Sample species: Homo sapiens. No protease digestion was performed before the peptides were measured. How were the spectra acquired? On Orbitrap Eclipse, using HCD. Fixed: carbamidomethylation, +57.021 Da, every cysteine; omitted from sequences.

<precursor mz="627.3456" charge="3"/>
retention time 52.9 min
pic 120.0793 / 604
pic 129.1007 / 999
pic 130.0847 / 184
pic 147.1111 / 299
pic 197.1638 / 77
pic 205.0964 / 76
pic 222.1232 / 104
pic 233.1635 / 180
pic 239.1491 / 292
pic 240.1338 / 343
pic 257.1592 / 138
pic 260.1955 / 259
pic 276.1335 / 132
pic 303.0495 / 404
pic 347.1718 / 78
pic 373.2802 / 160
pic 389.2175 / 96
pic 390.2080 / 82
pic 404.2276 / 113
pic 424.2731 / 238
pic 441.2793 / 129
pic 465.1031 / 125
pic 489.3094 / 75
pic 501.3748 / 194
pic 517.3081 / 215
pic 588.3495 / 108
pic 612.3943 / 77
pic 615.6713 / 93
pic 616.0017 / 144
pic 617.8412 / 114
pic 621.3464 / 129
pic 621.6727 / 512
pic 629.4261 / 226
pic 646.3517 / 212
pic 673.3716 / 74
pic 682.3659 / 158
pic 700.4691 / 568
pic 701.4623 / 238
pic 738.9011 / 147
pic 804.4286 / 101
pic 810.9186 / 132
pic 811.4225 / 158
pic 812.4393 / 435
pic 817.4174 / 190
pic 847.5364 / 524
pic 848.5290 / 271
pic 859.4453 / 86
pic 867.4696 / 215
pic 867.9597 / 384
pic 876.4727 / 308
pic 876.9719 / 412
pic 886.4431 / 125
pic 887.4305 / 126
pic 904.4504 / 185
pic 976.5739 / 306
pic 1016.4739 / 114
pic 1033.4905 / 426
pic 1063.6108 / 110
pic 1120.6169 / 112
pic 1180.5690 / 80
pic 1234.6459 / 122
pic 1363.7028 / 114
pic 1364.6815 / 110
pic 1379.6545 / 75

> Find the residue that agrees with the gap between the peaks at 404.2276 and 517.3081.
The observed gap, 113.0805, agrees with the residue mass of leucine or isoleucine (L/I), 113.0841.

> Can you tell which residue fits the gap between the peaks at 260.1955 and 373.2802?
Observed 113.0847, residue mass 113.0841, matched to leucine or isoleucine (L/I).

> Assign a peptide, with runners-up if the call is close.
KQFIENGSEFAQKLLK [very high, 99%]

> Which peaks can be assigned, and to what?
  147.1111 y1
  260.1955 y2
  373.2802 y3
  501.3748 y4
  629.4261 y5
  700.4691 y6
  847.5364 y7
  424.2731 y7^2+
  976.5739 y8
  1063.6108 y9
  1120.6169 y10
  617.8412 y11^2+
  1363.7028 y12
  682.3659 y12^2+
  738.9011 y13^2+
  812.4393 y14^2+
  876.4727 y15^2+
  257.1592 b2
  404.2276 b3
  517.3081 b4
  646.3517 b5
  817.4174 b7
  904.4504 b8
  1033.4905 b9
  1180.5690 b10
  1379.6545 b12
  810.9186 b14^2+
  867.4696 b15^2+
  129.1007 y1-H2O
  130.0847 y1-NH3
  867.9597 y15-NH3^2+
  239.1491 b2-H2O
  240.1338 b2-NH3
  120.0793 b2-H2O^2+
  886.4431 b8-H2O
  887.4305 b8-NH3
  1016.4739 b9-NH3
  621.3464 precursor-H2O^3+
  621.6727 precursor-NH3^3+
  276.1335 int QF
  347.1718 int FAQ
  389.2175 int QFI
  441.2793 int AQKL
  811.4225 b14^2+ M+1
  876.9719 y15^2+ M+1

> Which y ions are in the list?
y1, y2, y3, y4, y5, y6, y7, y8, y9, y10, y11, y12, y13, y14 and y15.